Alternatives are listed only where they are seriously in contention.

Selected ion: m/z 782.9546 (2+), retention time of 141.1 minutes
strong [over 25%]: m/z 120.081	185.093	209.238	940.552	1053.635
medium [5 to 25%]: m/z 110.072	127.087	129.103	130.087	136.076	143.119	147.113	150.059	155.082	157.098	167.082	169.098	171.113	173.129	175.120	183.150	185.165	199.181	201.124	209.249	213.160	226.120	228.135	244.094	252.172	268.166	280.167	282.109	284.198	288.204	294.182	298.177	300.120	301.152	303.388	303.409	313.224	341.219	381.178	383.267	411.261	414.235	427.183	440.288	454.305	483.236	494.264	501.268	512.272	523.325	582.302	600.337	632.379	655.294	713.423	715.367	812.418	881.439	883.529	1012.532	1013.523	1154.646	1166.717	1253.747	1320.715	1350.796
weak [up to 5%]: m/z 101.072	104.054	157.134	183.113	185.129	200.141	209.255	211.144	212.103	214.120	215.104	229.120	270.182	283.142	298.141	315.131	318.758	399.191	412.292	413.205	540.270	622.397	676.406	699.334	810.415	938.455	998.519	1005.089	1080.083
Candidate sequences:
1. VDPSIIGGLIVSIGD[-18.0106]K [90%]
Modifications: dehydration on D15
Formula: C71H121N17O22
Calculated mass: 1563.8872 Da
Backbone bonds with an ion: 12 of 15
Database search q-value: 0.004
Observed mass: 1563.895 Da
Marked peaks: 940.55 y10; 1053.64 y11; 298.18 PSI internal; 341.22 IIGG internal; 280.17 PSI-H2O internal; 228.14 IGG internal; 501.27 y5; 129.10 y1-H2O; 147.11 y1; 381.18 b4-H2O; 282.11 DPS-H2O internal; 883.53 y9; 226.12 y2-H2O; 600.34 y6; 301.15 y3; 512.27 b5; 494.26 b5-H2O; 411.26 PSII internal; 383.27 GLIV internal; 713.42 y7; 1166.72 y12; 1253.75 y13; 130.09 y1-NH3; 300.12 DPS internal; 1350.80 y14; 414.24 y4; 284.20 IIG internal; 215.10 b2; 399.19 b4; 283.14 y3-H2O; 413.21 DPSI internal

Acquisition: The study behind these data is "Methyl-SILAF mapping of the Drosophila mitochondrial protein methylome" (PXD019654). The sample comes from Drosophila melanogaster. Protease used: trypsin. How were the ions fragmented? By HCD.